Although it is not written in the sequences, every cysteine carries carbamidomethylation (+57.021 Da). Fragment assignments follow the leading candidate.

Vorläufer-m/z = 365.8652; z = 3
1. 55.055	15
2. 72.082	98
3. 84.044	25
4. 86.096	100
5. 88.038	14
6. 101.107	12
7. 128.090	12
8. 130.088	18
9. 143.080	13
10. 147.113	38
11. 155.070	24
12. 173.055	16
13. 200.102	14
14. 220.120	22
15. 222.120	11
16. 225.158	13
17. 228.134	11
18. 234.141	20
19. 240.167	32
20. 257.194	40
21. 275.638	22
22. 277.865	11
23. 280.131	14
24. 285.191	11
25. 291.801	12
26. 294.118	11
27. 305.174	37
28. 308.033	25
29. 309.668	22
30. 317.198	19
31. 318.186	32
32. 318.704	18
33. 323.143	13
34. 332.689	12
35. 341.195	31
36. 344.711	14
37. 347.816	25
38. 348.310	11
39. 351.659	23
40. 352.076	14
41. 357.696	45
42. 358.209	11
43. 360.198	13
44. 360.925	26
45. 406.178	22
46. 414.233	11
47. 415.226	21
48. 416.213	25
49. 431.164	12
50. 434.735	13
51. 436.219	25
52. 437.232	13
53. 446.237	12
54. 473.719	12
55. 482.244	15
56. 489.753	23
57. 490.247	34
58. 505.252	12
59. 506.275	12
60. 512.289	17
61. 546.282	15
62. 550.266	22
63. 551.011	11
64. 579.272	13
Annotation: 147.11 [y1] | 234.14 [y2] | 434.74 [y8²⁺] | 228.13 [b2] | 550.27 [b5] | 275.64 [b5²⁺] | 130.09 [y1-NH3] | 415.23 [y4-H2O] | 416.21 [y4-NH3] | 357.70 [y7-NH3²⁺] | 489.75 [y9-H2O²⁺] | 490.25 [y9-NH3²⁺] | 360.20 [precursor-NH3³⁺] | 323.14 [internal HAN] | 72.08 [immonium V] | 84.04 [immonium Q-NH3] | 86.10 [immonium L/I] | 101.11 [immonium K]
Assignment: VQHANIQASK 75%; another sequence or form 25%
Neutral mass: 1094.574 Da

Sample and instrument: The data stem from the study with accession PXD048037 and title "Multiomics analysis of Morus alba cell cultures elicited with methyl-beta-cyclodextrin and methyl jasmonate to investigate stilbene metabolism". The specimen is from Morus alba. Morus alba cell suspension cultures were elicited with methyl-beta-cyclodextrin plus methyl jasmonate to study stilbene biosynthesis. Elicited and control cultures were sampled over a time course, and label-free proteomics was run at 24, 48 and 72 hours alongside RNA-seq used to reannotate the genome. Recorded for this sample: material: suspension culture cells; extract: total protein, phenol extraction, tryptic digest. Peptides were produced with trypsin as the protease. Note that the data were acquired on 6550 iFunnel Q-TOF LC/MS with CID fragmentation.